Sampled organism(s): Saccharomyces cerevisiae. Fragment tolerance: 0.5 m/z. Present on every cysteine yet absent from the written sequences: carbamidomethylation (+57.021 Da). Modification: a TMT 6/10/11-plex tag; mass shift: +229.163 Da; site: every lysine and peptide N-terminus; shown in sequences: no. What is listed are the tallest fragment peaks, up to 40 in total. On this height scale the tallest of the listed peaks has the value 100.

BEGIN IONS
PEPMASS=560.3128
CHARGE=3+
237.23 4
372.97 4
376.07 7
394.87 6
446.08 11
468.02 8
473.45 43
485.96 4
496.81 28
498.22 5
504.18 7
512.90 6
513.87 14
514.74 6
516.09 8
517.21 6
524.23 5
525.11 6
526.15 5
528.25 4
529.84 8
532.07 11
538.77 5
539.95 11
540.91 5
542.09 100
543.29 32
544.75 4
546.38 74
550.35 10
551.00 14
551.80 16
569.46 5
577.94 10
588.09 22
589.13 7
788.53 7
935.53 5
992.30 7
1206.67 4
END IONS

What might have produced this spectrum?
GVCEIFGVDPK (99%)

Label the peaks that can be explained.
237.23 is y2++, 372.97 is y5++, 376.07 is y1, 394.87 is b5++, 446.08 is y6++, 473.45 is y2, 496.81 is b7++, 528.25 is b3-H2O, 546.38 is b8++ or b3, 588.09 is y3, 589.13 is y3 M+1, 788.53 is b5, 935.53 is b6, 992.30 is b7, 1206.67 is b9